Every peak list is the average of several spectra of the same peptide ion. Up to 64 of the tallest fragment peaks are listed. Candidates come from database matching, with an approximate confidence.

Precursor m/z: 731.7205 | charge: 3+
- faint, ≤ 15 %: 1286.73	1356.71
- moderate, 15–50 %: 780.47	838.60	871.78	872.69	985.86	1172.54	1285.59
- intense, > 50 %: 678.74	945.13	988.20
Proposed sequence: [iTRAQ8plex]-FQGLDC[Carbamidomethyl]FLAGDDVK[iTRAQ8plex], 90%
Chemical formula: C84[13C]14H153N23[15N]2O29S | Monoisotopic mass: 2192.1397 Da | Intensity explained: 48% | Protein match: Haloacid dehalogenase-like hydrolase domain-containing protein At4g39970 (At4g39970, Q680K2) | Location: 218-231 | Organism: Arabidopsis thaliana | Order not shown by the fragments: F1-F7, D11-K14
Peak identities: 678.74 (b9^2+) | 780.47 (y4) | 871.78 (y13^2+ or b13^2+) | 1172.54 (b7) | 1285.59 (b8) | 1286.73 (b8 iso1) | 1356.71 (b9)

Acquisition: Organism: Arabidopsis thaliana. Frag. method: CID. Fragment m/z values are accurate only to about 0.5.